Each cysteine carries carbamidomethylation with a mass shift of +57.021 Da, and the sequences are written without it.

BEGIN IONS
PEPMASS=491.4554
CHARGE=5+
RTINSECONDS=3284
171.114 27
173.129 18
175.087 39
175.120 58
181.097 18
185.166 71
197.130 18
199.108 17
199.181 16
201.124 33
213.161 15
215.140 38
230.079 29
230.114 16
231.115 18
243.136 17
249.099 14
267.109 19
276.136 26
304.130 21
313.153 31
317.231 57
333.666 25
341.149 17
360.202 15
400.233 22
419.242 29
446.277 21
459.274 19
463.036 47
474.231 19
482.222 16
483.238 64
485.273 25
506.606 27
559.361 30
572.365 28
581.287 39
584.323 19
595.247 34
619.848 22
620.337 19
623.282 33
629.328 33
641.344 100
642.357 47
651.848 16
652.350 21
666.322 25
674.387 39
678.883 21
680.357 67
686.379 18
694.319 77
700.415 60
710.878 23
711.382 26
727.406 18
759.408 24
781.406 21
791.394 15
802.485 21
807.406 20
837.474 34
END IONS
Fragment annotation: 175.120 y1 | 317.231 y2 | 446.277 y3 | 506.606 y12^3+ | 559.361 y4 | 595.247 b6 | 620.337 y15^3+ | 651.848 y10-NH3^2+ | 652.350 y10-NH3^2+ M+1 | 666.322 a7 | 674.387 y5 | 678.883 y11-CH4SO^2+ | 694.319 b7 | 710.878 y11^2+ | 711.382 y11^2+ M+1 | 727.406 y12-CH4SO^2+ | 759.408 y12^2+ | 802.485 y6 | 807.406 b8
Ranked matches: {"AAEHEGVIEPTQELM(ox)KDIEK(me)R": "75%", "AAEHEGVIEPTQELM(ox)KDIE(me)KR": "5%"}
Positional isomers that this scan does not fully resolve.

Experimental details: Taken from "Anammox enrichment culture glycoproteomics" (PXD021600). Organisms in this study: Candidatus Kuenenia stuttgartensis and Candidatus Brocadia sapporoensis. The sample: material: enrichment culture biomass. The digesting enzyme was trypsin. Instrument = Q Exactive; fragmentation = HCD.